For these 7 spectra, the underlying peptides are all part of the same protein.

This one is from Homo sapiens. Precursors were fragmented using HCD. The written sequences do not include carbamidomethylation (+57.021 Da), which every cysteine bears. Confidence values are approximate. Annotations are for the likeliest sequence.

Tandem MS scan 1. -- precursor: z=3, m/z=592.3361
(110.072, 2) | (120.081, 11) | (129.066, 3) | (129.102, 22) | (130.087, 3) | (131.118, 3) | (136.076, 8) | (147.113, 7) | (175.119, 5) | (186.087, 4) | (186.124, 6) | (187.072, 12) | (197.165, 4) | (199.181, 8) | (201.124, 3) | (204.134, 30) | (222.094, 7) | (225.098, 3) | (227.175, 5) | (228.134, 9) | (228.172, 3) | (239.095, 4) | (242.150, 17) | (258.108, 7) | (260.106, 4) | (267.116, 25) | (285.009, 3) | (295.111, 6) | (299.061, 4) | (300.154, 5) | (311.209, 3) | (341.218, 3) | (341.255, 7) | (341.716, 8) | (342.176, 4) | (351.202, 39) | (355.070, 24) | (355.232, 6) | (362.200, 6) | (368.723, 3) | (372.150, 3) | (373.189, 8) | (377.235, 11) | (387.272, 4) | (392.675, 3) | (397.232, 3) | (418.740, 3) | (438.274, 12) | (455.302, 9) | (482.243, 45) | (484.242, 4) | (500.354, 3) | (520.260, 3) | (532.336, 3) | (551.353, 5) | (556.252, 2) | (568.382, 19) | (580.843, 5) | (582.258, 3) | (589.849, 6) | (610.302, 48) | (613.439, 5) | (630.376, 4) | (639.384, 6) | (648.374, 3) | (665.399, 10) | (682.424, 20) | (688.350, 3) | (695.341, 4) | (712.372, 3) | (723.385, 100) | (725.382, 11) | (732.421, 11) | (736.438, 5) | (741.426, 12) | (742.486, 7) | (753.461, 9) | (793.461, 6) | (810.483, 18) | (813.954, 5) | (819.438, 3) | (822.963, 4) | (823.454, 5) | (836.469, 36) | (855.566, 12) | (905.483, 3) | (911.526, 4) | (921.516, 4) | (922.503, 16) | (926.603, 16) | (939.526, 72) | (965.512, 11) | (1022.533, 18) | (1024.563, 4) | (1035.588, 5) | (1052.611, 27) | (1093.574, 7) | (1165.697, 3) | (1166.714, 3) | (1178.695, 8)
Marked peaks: 147.113 is y1 +K | 204.134 is y2 +G | 351.202 is y3 +F | 482.243 is y4 +M | 610.302 is y5 +Q | 723.385 is y6 +L | 362.200 is y6^2 | 836.469 is y7 +I | 418.740 is y7^2 | 965.512 is y8 +E | 1022.533 is y9 +G | 1093.574 is y10 +A | 228.172 is b2 +KV | 341.255 is b3 +L | 455.302 is b4 +N | 568.382 is b5 +L | 682.424 is b6 +N | 341.716 is b6^2 | 753.461 is b7 +A | 377.235 is b7^2 | 810.483 is b8 +G | 939.526 is b9 +E | 1052.611 is b10 +I | 1165.697 is b11 +L | 129.102 is y1-H2O | 130.087 is y1-NH3 | 186.124 is y2-H2O | 819.438 is y7-NH3 | 438.274 is b4-NH3 | 551.353 is b5-NH3 | 665.399 is b6-NH3 | 736.438 is b7-NH3 | 368.723 is b7-NH3^2 | 793.461 is b8-NH3 | 397.232 is b8-NH3^2 | 921.516 is b9-H2O | 922.503 is b9-NH3 | 1035.588 is b10-NH3 | 911.526 is a9 | 129.066 is int AG | 186.087 is int NA | 187.072 is int GE | 199.181 is int IL-CO | 227.175 is int IL | 228.134 is int LN | 242.150 is int LQ | 258.108 is int AGE | 260.106 is int QM | 300.154 is int GEI | 341.218 is int LNL | 342.176 is int NLN | 355.232 is int ILQ | 372.150 is int NAGE | 373.189 is int LQM | 520.260 is int LQMF | 120.081 is F immonium
ID: KVLNLNAGEILQMFGK - 0.99

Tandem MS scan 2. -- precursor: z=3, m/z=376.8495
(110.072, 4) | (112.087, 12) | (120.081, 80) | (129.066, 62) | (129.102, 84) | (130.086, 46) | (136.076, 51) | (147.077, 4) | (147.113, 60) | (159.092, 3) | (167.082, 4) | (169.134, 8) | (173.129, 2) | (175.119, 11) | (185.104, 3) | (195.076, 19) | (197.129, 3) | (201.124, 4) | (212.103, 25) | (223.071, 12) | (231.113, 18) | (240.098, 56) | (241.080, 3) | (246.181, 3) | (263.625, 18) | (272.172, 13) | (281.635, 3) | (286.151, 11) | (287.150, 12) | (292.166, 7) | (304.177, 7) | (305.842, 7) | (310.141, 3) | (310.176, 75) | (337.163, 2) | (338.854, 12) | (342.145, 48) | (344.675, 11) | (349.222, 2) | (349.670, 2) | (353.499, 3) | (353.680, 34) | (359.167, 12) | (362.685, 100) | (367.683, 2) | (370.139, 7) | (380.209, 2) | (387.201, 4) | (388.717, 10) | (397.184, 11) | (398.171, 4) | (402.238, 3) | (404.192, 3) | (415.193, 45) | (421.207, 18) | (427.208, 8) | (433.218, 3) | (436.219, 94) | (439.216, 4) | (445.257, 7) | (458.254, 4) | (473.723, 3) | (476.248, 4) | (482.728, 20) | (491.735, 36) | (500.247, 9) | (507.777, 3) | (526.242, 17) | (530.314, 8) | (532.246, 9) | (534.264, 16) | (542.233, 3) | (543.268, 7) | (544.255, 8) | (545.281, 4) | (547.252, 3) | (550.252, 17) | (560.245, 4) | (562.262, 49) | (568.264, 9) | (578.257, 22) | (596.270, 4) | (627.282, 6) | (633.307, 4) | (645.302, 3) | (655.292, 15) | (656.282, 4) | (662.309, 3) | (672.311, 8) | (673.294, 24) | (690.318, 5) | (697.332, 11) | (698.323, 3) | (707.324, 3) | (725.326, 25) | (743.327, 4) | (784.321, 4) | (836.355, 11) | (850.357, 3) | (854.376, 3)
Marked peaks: 147.113 is y1 +K | 310.176 is y2 +Y | 439.216 is y3 +E | 568.264 is y4 +E | 362.685 is y5^2 +R | 436.219 is y6^2 +F | 500.247 is y7^2 +Q | 690.318 is b5 | 129.102 is y1-H2O | 130.086 is y1-NH3 | 292.166 is y2-H2O | 147.077 is y2-NH3^2 | 421.207 is y3-H2O | 550.252 is y4-H2O | 353.680 is y5-H2O^2 | 491.735 is y7-NH3^2 | 240.098 is b2-H2O | 241.080 is b2-NH3 | 543.268 is b4-H2O | 544.255 is b4-NH3 | 672.311 is b5-H2O | 673.294 is b5-NH3 | 286.151 is int RE | 304.177 is int FR | 397.184 is int REE-H2O | 415.193 is int REE | 433.218 is int FRE | 562.262 is int FREE | 578.257 is int REEY | 112.087 is R-NH3 immonium | 120.081 is F immonium | 136.076 is Y immonium
ID: EQFREEYK - 0.99

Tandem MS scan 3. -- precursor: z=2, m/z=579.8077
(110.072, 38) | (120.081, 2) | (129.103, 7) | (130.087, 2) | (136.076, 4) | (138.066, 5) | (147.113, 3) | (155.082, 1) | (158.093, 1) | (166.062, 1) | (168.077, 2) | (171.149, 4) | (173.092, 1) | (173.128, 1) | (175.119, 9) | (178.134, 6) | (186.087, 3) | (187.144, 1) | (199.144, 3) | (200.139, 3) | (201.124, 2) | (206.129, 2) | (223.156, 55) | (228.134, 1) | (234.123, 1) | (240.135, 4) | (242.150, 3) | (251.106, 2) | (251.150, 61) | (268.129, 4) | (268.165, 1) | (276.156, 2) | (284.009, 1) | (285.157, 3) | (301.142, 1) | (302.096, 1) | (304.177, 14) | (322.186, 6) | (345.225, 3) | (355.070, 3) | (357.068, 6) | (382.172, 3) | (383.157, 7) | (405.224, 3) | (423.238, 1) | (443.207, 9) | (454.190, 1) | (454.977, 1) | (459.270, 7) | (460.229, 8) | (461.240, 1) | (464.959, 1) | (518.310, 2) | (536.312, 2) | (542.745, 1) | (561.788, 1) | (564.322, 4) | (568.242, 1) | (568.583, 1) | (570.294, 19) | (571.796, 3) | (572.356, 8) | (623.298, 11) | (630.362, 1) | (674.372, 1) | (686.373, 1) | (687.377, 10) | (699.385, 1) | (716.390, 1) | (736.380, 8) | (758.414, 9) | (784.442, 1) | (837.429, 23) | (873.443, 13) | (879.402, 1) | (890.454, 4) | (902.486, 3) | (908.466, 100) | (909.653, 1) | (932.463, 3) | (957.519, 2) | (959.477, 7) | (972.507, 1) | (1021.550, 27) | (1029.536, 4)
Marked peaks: 175.119 is y1 +R | 460.229 is y4 +PGM | 623.298 is y5 +Y | 736.380 is y6 +I | 837.429 is y7 +T | 908.466 is y8 +A | 1021.550 is y9 +L | 251.150 is b2 +HL | 322.186 is b3 +A | 423.238 is b4 +T | 699.385 is b6 +IY | 158.093 is y1-NH3 | 443.207 is y4-NH3 | 890.454 is y8-H2O | 304.177 is b3-H2O | 405.224 is b4-H2O | 518.310 is b5-H2O | 223.156 is a2 | 155.082 is int PG | 173.092 is int AT | 110.072 is H immonium | 136.076 is Y immonium
ID: HLATIYPGMR - 0.99

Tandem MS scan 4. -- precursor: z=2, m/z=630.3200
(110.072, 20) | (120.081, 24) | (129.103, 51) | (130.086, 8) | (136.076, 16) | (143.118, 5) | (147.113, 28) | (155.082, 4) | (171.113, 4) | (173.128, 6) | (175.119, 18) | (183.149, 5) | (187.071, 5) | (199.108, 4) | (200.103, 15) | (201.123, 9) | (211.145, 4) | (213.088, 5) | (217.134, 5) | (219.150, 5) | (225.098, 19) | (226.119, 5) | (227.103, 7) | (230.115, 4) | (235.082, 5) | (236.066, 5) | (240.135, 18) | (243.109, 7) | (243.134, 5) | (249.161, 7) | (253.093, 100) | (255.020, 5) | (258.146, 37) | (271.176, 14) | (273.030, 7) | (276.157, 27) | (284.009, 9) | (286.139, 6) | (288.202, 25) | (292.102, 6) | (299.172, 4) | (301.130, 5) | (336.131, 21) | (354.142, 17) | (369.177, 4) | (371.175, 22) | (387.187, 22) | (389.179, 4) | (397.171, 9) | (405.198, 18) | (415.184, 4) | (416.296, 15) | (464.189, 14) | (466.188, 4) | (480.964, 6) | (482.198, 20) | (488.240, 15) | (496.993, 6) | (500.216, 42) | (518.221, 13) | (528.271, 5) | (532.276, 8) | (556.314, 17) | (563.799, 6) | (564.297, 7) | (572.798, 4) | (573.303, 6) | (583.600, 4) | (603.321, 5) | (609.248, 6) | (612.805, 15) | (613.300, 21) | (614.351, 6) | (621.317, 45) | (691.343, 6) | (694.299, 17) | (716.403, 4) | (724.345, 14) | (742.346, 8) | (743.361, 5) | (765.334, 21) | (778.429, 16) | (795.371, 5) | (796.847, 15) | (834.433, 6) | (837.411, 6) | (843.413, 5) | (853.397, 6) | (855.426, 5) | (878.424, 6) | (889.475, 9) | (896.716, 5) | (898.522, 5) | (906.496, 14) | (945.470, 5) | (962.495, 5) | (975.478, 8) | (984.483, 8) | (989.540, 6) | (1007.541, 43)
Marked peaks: 147.113 is y1 +K | 276.157 is y2 +E | 405.198 is y3 +E | 778.429 is y6 +FLI | 906.496 is y7 +Q | 1007.541 is y8 +T | 572.798 is y9^2 +H | 253.093 is b2 +DH | 354.142 is b3 +T | 482.198 is b4 +Q | 742.346 is b6 +FL | 855.426 is b7 +I | 984.483 is b8 +E | 129.103 is y1-H2O | 130.086 is y1-NH3 | 258.146 is y2-H2O | 387.187 is y3-H2O | 614.351 is y5-NH3 | 889.475 is y7-NH3 | 989.540 is y8-H2O | 563.799 is y9-H2O^2 | 564.297 is y9-NH3^2 | 235.082 is b2-H2O | 336.131 is b3-H2O | 464.189 is b4-H2O | 724.345 is b6-H2O | 837.411 is b7-H2O | 225.098 is a2 | 621.317 is prec-H2O^2 | 230.115 is int TQ | 243.134 is int IE | 110.072 is H immonium | 120.081 is F immonium | 573.303 is y9^2 13C
ID: DHTQFLIEEK - 0.99

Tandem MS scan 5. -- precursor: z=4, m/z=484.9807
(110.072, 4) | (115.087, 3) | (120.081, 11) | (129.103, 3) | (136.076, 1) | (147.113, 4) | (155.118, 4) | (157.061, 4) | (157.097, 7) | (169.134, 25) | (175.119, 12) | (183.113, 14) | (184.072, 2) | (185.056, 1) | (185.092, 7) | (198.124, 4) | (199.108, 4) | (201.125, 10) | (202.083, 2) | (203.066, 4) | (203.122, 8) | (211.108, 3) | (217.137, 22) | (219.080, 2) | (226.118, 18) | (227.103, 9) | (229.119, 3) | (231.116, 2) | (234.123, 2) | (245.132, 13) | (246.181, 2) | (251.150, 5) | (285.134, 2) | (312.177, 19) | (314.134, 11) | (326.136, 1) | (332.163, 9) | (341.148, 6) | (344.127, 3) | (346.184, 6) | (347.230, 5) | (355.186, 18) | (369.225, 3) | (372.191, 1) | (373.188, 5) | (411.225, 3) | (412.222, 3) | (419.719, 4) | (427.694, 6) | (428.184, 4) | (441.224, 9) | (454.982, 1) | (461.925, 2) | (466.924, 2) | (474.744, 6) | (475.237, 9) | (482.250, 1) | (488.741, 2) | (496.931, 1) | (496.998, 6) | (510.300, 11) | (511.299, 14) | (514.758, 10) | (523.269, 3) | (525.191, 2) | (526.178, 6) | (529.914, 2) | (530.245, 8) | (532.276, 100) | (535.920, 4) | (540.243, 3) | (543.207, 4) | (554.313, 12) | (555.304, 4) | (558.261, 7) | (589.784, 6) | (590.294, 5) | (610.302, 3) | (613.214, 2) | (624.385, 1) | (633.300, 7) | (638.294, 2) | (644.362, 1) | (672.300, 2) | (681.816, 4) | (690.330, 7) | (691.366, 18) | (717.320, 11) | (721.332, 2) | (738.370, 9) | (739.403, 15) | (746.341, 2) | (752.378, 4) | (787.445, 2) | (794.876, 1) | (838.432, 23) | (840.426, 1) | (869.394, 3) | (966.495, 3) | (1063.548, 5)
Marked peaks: 175.119 is y1 +R | 312.177 is y2 +H | 441.224 is y3 +E | 554.313 is y4 +L | 691.366 is y5 +H | 346.184 is y5^2 | 838.432 is y6 +F | 419.719 is y6^2 | 966.495 is y7 +Q | 1063.548 is y8 +P | 532.276 is y8^2 | 355.186 is y8^3 | 589.784 is y9^2 +D | 633.300 is y10^2 +S | 690.330 is y11^2 +N | 535.920 is y13^3 +PE | 245.132 is b2 +LM | 332.163 is b3 +S | 558.261 is b5 +PE | 672.300 is b6 +N | 474.744 is y7-H2O^2 | 475.237 is y7-NH3^2 | 523.269 is y8-H2O^2 | 681.816 is y11-NH3^2 | 746.341 is y12-NH3^2 | 540.243 is b5-H2O | 217.137 is a2 | 157.097 is int SP-CO | 184.072 is int NS-H2O | 185.056 is int SD-H2O | 185.092 is int SP | 198.124 is int PQ-CO | 199.108 is int PE-CO | 202.083 is int NS | 203.066 is int SD | 219.080 is int MS | 226.118 is int PQ | 227.103 is int PE | 251.150 is int HL | 285.134 is int FH | 314.134 is int SPE | 341.148 is int PEN | 373.188 is int PQF | 543.207 is int PENSD | 752.378 is int PQFHLE | 110.072 is H immonium | 120.081 is F immonium
ID: LMSPENSDPQFHLEHR - 0.99

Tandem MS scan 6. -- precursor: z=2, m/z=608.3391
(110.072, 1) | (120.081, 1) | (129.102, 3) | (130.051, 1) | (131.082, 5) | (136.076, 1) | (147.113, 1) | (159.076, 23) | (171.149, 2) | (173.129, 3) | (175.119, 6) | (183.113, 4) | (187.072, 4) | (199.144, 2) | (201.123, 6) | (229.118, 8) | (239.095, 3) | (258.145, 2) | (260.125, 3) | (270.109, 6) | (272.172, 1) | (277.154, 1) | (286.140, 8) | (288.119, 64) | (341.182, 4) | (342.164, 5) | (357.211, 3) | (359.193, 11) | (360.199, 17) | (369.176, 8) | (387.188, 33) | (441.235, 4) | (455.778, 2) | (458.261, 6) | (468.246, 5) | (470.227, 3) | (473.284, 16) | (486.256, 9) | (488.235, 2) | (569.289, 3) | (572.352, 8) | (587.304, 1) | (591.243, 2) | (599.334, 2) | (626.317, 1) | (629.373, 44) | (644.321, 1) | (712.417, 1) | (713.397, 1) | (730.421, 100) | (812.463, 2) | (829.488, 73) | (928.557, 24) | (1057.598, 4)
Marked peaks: 175.119 is y1 +R | 360.199 is y3 +GQ | 473.284 is y4 +I | 572.352 is y5 +V | 629.373 is y6 +G | 730.421 is y7 +T | 829.488 is y8 +V | 928.557 is y9 +V | 1057.598 is y10 +E | 159.076 is b2 +TG | 288.119 is b3 +E | 387.188 is b4 +V | 486.256 is b5 +V | 587.304 is b6 +T | 644.321 is b7 +G | 712.417 is y7-H2O | 713.397 is y7-NH3 | 812.463 is y8-NH3 | 455.778 is y9-H2O^2 | 270.109 is b3-H2O | 369.176 is b4-H2O | 468.246 is b5-H2O | 569.289 is b6-H2O | 626.317 is b7-H2O | 131.082 is a2 | 260.125 is a3 | 359.193 is a4 | 458.261 is a5 | 599.334 is prec-H2O^2 | 171.149 is int VV-CO | 173.129 is int VT-CO | 183.113 is int VT-H2O | 187.072 is int GE | 199.144 is int VV | 201.123 is int VT | 229.118 is int EV | 258.145 is int VTG | 286.140 is int GEV | 357.211 is int VVTG
ID: TGEVVTGVIGQR - 0.99

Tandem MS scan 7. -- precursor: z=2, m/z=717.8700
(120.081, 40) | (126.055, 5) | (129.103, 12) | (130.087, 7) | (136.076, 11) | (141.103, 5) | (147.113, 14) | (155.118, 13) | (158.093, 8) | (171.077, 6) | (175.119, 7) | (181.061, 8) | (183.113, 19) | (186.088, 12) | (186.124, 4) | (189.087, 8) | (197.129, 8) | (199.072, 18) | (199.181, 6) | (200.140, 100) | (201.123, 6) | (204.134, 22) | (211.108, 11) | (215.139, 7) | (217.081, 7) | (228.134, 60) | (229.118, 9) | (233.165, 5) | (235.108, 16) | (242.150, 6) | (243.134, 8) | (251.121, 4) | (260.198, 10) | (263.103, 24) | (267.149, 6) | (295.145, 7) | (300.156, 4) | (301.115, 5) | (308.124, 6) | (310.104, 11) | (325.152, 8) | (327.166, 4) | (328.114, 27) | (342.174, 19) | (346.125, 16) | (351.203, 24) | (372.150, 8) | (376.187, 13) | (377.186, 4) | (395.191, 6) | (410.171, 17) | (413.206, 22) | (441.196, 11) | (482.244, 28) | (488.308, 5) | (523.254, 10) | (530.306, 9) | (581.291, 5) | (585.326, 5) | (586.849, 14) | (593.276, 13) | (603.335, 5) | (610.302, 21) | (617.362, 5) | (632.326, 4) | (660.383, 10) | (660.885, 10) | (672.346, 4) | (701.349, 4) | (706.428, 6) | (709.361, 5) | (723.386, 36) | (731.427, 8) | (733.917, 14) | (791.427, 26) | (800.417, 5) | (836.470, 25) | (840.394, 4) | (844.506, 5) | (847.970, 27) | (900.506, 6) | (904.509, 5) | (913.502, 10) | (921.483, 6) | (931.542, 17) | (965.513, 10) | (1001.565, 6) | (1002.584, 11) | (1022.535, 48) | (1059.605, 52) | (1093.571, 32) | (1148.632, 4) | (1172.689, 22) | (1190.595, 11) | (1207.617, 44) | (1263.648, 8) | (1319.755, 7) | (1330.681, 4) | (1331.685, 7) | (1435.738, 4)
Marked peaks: 147.113 is y1 +K | 204.134 is y2 +G | 351.203 is y3 +F | 482.244 is y4 +M | 610.302 is y5 +Q | 723.386 is y6 +L | 836.470 is y7 +I | 965.513 is y8 +E | 1022.535 is y9 +G | 1093.571 is y10 +A | 1207.617 is y11 +N | 228.134 is b2 +NL | 342.174 is b3 +N | 129.103 is y1-H2O | 130.087 is y1-NH3 | 186.124 is y2-H2O | 593.276 is y5-NH3 | 1190.595 is y11-NH3 | 211.108 is b2-NH3 | 325.152 is b3-NH3 | 200.140 is a2 | 709.361 is prec-NH3^2 | 158.093 is int NA-CO | 186.088 is int NA | 215.139 is int EI-CO | 242.150 is int LQ | 243.134 is int EI | 300.156 is int GEI | 372.150 is int NAGE | 120.081 is F immonium
ID: NLNAGEILQMFGK - 0.90

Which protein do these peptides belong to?
Guanylate cyclase soluble subunit beta-1 (GUCY1B1, Q02153).

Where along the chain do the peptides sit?
KVLNLNAGEILQMFGK (57-72), NLNAGEILQMFGK (60-72), HLATIYPGMR (107-116), DHTQFLIEEK (175-184), EQFREEYK (357-364), TGEVVTGVIGQR (525-536), LMSPENSDPQFHLEHR (572-587).

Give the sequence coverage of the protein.
72 of 619 amino acid residues (12%).